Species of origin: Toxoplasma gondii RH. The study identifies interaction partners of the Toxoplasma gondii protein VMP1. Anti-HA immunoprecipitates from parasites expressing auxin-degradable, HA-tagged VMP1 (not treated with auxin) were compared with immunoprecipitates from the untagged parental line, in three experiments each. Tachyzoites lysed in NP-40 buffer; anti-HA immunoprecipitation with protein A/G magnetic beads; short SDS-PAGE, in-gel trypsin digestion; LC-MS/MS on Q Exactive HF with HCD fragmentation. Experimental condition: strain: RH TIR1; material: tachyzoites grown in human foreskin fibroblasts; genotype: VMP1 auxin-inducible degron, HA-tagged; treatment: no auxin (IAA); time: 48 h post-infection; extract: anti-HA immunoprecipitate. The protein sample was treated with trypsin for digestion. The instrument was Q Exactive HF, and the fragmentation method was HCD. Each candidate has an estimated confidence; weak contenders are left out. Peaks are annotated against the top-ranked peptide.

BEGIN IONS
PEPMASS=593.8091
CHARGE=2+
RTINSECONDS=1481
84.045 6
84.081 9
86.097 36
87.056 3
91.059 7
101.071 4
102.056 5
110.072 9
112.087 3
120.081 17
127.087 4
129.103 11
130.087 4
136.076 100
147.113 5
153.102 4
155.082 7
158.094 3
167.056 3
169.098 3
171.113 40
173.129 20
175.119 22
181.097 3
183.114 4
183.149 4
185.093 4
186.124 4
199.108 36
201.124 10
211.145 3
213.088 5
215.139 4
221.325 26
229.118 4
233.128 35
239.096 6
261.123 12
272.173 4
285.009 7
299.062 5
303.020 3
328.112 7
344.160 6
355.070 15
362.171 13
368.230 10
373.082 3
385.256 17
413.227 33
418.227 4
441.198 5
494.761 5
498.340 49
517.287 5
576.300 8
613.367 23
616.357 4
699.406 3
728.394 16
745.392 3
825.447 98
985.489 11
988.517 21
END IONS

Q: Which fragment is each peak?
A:
L/I immonium 86.097
R-NH3 immonium 112.087
Y immonium 136.076
y1-NH3+ 158.094
a2+ 171.113
y1+ 175.119
b2-H2O+ 181.097
internal-LP-CO 183.149
internal-PD-CO 185.093
b2+ 199.108
internal-DL-CO 201.124
internal-LP 211.145
internal-PD 213.088
internal-DL 229.118
internal-PY-CO 233.128
internal-PY 261.123
internal-PDD 328.112
b3-H2O+ 344.160
b3+ 362.171
y3-NH3+ 368.230
y3+ 385.256
y7++ 413.227
internal-PDDL 441.198
y8++ 494.761
y4+ 498.340
y5+ 613.367
y6+ 728.394
y7+ 825.447
y8+ 988.517

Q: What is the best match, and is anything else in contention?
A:
* TPYPDDLPIR - firm, 99%

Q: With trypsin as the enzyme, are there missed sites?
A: None.

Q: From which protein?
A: M16 family peptidase, putative (BN1205_017120, A0A0F7UYU2), residues 1131 to 1140 (not unique: other genes encoding it, 1).